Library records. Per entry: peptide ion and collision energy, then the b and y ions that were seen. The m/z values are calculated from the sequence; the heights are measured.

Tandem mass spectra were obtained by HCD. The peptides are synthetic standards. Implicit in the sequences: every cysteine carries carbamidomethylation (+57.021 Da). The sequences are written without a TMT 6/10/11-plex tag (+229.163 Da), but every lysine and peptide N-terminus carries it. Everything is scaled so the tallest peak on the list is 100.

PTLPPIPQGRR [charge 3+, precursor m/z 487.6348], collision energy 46
175.119:31 "y1"
307.180:7 "y5^2"
331.220:1 "y2"
388.242:2 "y3"
412.248:2 "y7^2"
428.271:49 "b2"
460.775:2 "y8^2"
516.300:2 "y4"
541.355:100 "b3"
613.353:12 "y5"
638.407:1 "b4"
823.490:2 "y7"
920.542:2 "y8"

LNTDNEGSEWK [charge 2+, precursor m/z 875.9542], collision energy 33
343.254:92 "b1"
376.276:100 "y1"
457.297:43 "b2"
558.345:14 "b3"
562.355:66 "y2"
673.372:75 "b4"
691.398:13 "y3"
778.430:9 "y4"
787.415:13 "b5"
835.451:33 "y5"
916.457:20 "b6"
964.494:8 "y6"
973.479:7 "b7"
1060.511:8 "b8"
1078.537:31 "y7"
1189.553:17 "b9"
1193.564:6 "y8"
1294.611:5 "y9"
1375.633:3 "b10"
1408.654:6 "y10"

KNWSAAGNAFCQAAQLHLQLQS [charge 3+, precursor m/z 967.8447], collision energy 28
234.108:1 "y2"
487.795:1 "b4^2"
523.313:1 "b5^2"
558.832:3 "b6^2"
587.343:2 "b7^2"
644.364:6 "b8^2"
679.883:10 "b9^2"
725.394:3 "y6"
753.417:8 "b10^2"
772.388:8 "y13^2"
833.432:5 "b11^2"
838.478:2 "y7"
897.461:6 "b12^2"
932.980:3 "b13^2"
966.537:1 "y8"
968.499:100 "b14^2"
1032.528:5 "b15^2"
1037.574:2 "y9"
1089.070:4 "b16^2"
1108.611:1 "y10"
1157.599:3 "b17^2"
1214.141:1 "b18^2"
1278.171:2 "b19^2"
1334.713:1 "b20^2"
1396.700:2 "y12"

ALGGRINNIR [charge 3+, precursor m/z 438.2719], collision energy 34
175.119:100 "y1"
288.203:16 "y2"
301.207:43 "b1"
342.721:24 "b5^2"
399.263:2 "b6^2"
402.246:21 "y3"
414.291:34 "b2"
450.262:8 "y8^2"
456.285:30 "b7^2"
471.313:24 "b3"
506.804:16 "y9^2"
513.306:77 "b8^2"
516.289:56 "y4"
528.334:23 "b4"
569.848:17 "b9^2"
629.373:36 "y5"
1025.605:3 "b8"

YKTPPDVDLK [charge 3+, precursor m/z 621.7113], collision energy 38
375.749:30 "b2^2"
376.276:41 "y1"
393.234:15 "b1"
426.273:90 "b3^2"
458.271:9 "y6^2"
474.800:3 "b4^2"
489.360:79 "y2"
506.797:42 "y7^2"
523.326:1 "b5^2"
580.839:100 "b6^2"
604.387:27 "y3"
630.374:7 "b7^2"
687.887:41 "b8^2"
703.455:34 "y4"
735.950:7 "y9^2"
744.429:5 "b9^2"
750.491:12 "b2"
818.482:12 "y5"
851.539:14 "b3"
915.535:19 "y6"
1012.588:28 "y7"
1113.635:4 "y8"
1160.672:4 "b6"
1374.767:2 "b8"

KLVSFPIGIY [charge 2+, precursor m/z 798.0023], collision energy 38
182.081:7 "y1"
295.165:2 "y2"
517.344:100 "b5^2"
562.324:5 "y5"
565.871:25 "b6^2"
587.428:11 "b1"
622.413:23 "b7^2"
650.923:48 "b8^2"
700.512:8 "b2"
707.465:2 "b9^2"
799.581:14 "b3"
886.613:18 "b4"
1033.681:22 "b5"
1130.734:2 "b6"
1243.818:3 "b7"
1300.839:6 "b8"

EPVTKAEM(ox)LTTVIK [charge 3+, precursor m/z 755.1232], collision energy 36
359.213:100 "b1"
376.276:53 "y1"
456.266:7 "b2"
489.360:38 "y2"
507.323:14 "b5^2"
542.842:14 "b6^2"
555.334:8 "b3"
588.428:22 "y3"
607.363:45 "b7^2"
656.382:6 "b4"
680.881:14 "b8^2"
689.476:33 "y4"
737.423:10 "b9^2"
787.947:8 "b10^2"
790.524:30 "y5"
804.494:2 "y10^2"
838.471:9 "b11^2"
855.018:17 "y11^2"
888.005:7 "b12^2"
944.547:7 "b13^2"
953.078:27 "y13^2"
1013.640:5 "b5"
1050.643:3 "y7"
1084.677:2 "b6"
1179.686:2 "y8"
1213.719:3 "b7"
1250.723:3 "y9"
1360.755:1 "b8"
1709.028:2 "y11"
1888.087:3 "b13"

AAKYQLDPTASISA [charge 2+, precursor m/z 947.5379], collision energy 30
177.087:2 "y2"
301.207:1 "b1"
624.871:100 "b7^2"
646.341:4 "y7"
673.398:3 "b8^2"
723.922:14 "b9^2"
729.502:2 "b3"
759.440:20 "b10^2"
802.956:33 "b11^2"
859.498:9 "b12^2"
892.566:1 "b4"
903.014:9 "b13^2"
1020.624:3 "b5"
1133.708:3 "b6"
1248.735:13 "b7"

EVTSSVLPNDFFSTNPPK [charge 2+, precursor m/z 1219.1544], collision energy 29
359.213:10 "b1"
376.276:17 "y1"
458.281:12 "b2"
473.328:7 "y2"
559.329:10 "b3"
570.381:100 "y3"
646.361:7 "b4"
684.424:15 "y4"
733.393:17 "b5"
785.472:7 "y5"
832.461:41 "b6"
872.504:12 "y6"
945.545:95 "b7"
1019.572:5 "y7"
1156.641:2 "b9"
1166.641:15 "y8"
1271.668:17 "b10"
1281.668:2 "y9"
1395.711:2 "y10"
1418.736:5 "b11"
1492.763:54 "y11"
1565.805:5 "b12"
1605.847:12 "y12"
1652.837:2 "b13"
1704.916:2 "y13"
1753.885:2 "b14"
1791.948:2 "y14"
1867.927:20 "b15"
1878.980:2 "y15"

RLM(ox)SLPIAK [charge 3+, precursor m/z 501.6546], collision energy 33
329.228:58 "y4^2"
367.215:25 "b4^2"
376.276:25 "y1"
423.757:50 "b5^2"
447.313:100 "y2"
472.283:19 "b6^2"
528.826:17 "b7^2"
560.397:33 "y3"
564.344:6 "b8^2"
657.450:89 "y4"
770.534:6 "y5"
846.507:11 "b5"

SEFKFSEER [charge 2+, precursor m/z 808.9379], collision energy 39
175.119:100 "y1"
304.162:70 "y2"
317.202:16 "b1"
446.245:28 "b2"
475.789:10 "b4^2"
512.785:7 "y6^2"
520.236:12 "y4"
549.323:8 "b5^2"
586.319:20 "y7^2"
592.839:12 "b6^2"
593.313:20 "b3"
657.361:19 "b7^2"
667.305:19 "y5"
721.882:36 "b8^2"
950.571:13 "b4"
1097.640:7 "b5"
1171.631:14 "y7"
1313.714:17 "b7"
1442.757:25 "b8"

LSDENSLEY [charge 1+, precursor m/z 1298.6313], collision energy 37
182.081:1 "y1"
343.254:35 "b1"
430.286:42 "b2"
545.313:100 "b3"
674.356:34 "b4"
788.399:47 "b5"
875.431:39 "b6"
988.515:7 "b7"
1117.557:8 "b8"

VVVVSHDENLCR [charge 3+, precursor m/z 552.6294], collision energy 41
175.119:20 "y1"
329.239:45 "b1"
335.150:8 "y2"
425.771:2 "b6^2"
428.307:96 "b2"
448.234:7 "y3"
472.206:14 "y7^2"
483.285:11 "b7^2"
515.722:2 "y8^2"
527.375:100 "b3"
547.806:5 "b8^2"
562.277:20 "y4"
604.827:5 "b9^2"
626.444:40 "b4"
691.319:38 "y5"
713.476:28 "b5"
806.346:53 "y6"
943.405:9 "y7"
1030.437:12 "y8"
1129.505:3 "y9"
1228.574:1 "y10"

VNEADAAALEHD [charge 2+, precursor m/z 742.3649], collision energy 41
271.104:53 "y2"
329.239:12 "b1"
400.146:6 "y3"
443.282:7 "b2"
572.324:19 "b3"
643.361:9 "b4"
758.388:100 "b5"
829.425:53 "b6"
900.462:74 "b7"
971.500:54 "b8"
1084.584:15 "b9"
1213.626:5 "b10"